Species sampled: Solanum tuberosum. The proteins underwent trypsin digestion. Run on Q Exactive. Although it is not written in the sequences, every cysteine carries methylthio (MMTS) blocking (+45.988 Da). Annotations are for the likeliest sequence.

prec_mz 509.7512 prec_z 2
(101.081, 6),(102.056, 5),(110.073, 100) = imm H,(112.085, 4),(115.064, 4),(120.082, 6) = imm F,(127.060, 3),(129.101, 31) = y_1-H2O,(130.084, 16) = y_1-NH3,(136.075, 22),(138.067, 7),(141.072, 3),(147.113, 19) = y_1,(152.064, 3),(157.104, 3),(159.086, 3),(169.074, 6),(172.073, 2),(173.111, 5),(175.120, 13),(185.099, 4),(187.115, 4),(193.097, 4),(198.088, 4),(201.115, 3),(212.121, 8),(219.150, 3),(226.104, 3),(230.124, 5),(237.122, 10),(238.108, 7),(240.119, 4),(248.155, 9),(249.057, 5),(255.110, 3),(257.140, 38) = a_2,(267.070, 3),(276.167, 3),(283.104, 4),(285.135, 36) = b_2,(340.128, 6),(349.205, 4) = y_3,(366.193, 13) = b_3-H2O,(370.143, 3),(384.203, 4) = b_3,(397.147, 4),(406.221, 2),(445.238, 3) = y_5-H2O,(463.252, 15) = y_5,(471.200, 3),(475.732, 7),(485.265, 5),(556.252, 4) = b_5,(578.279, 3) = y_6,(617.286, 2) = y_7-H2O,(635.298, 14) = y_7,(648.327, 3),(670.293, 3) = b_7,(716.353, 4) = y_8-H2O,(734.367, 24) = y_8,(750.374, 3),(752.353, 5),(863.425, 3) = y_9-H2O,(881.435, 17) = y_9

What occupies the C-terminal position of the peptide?
Lysine [K].

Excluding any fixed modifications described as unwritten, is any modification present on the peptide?
Modifications to report: none.

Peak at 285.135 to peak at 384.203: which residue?
Here the gap is 99.068, a match for valine (V) with its residue mass of 99.068.

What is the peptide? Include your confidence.
- HFVGDGGTTK, 0.99

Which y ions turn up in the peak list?
y1, y3, y5, y6, y7, y8 and y9.

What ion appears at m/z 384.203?
Identity of m/z 384.203: b_3 - the first 3 residues (HFV), charge 1+.

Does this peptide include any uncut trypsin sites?
Missed sites: 0.